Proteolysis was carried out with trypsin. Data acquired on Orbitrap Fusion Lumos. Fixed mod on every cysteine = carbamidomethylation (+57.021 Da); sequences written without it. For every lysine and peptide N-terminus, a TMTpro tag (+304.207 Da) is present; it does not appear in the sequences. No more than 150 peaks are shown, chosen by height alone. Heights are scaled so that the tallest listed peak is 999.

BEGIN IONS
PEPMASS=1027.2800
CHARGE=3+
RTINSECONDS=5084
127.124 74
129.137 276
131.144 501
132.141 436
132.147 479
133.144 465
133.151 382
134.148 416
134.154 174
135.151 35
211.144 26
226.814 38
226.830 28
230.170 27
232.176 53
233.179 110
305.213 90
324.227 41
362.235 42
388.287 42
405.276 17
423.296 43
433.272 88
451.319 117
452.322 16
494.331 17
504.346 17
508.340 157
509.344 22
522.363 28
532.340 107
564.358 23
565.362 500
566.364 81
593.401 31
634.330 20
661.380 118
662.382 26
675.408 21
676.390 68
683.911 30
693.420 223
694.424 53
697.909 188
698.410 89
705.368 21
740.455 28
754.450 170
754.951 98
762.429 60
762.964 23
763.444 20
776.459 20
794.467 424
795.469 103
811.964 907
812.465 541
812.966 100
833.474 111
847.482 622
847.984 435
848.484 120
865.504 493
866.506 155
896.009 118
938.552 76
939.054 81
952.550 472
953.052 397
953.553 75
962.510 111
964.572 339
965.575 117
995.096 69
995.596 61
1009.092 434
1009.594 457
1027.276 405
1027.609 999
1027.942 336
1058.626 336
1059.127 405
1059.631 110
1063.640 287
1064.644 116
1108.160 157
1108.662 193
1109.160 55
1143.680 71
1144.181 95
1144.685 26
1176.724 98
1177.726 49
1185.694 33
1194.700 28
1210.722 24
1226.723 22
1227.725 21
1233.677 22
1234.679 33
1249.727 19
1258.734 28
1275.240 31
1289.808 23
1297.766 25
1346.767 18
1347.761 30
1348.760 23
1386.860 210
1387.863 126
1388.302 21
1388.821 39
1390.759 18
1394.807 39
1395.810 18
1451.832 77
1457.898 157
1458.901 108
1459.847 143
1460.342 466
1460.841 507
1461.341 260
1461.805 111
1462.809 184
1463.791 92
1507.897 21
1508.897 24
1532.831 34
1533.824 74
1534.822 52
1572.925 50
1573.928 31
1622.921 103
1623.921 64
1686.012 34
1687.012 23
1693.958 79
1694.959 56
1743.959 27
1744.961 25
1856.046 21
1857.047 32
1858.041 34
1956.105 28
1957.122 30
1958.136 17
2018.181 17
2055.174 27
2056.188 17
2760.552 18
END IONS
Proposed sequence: GAVETAEKLDAPLIVVATQGGK 99%
Modifications: only the fixed ones
Precursor mass error: +2.3 ppm
Explained intensity: 83%
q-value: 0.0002
Neutral mass: 3078.818 Da
Order not fixed by the main ion series: none
Peak labels:
451.319	y1
508.340	y2
565.362	y3
693.420	y4
794.467	y5
865.504	y6
964.572	y7
1063.640	y8
1176.724	y9
1289.808	y10
1386.860	y11
1457.898	y12
1572.925	y13
1686.012	y14
362.235	b1
433.272	b2
532.340	b3
661.380	b4
762.429	b5
833.474	b6
962.510	b7
1394.807	b8
697.909	b8++
1507.897	b9
754.450	b9++
1622.921	b10
811.964	b10++
1693.958	b11
847.482	b11++
896.009	b12++
952.550	b13++
1009.092	b14++
1058.626	b15++
1108.160	b16++
1143.680	b17++
675.408	y4-H2O
676.390	y4-NH3
776.459	y5-H2O
1185.694	b18-NH3++
1249.727	b19-NH3++
405.276	a2
504.346	a3
1027.276	parent+++
211.144	int(PL)
324.227	int(PLI)
423.296	int(PLIV)
522.363	int(PLIVV)
593.401	int(PLIVVA)
305.213	intact tag
127.124	reporter
129.137	reporter
131.144	reporter
132.141	reporter
132.147	reporter
133.144	reporter
133.151	reporter
134.148	reporter
134.154	reporter
135.151	reporter
452.322	y1 iso1
509.344	y2 iso1
566.364	y3 iso1
662.382	b4 iso1
694.424	y4 iso1
698.410	b8++ iso1
754.951	b9++ iso1
795.469	y5 iso1
812.465	b10++ iso1
812.966	b10++ iso2
847.984	b11++ iso1
848.484	b11++ iso2
866.506	y6 iso1
953.052	b13++ iso1
953.553	b13++ iso2
965.575	y7 iso1
1009.594	b14++ iso1
1027.609	parent+++ iso1
1027.942	parent+++ iso2
1059.127	b15++ iso1
1059.631	b15++ iso2
1064.644	y8 iso1
1108.662	b16++ iso1
1109.160	b16++ iso2
1144.181	b17++ iso1
1144.685	b17++ iso2
1177.726	y9 iso1
1387.863	y11 iso1
1395.810	b8 iso1
1458.901	y12 iso1
1508.897	b9 iso1
1573.928	y13 iso1
1623.921	b10 iso1
1687.012	y14 iso1
1694.959	b11 iso1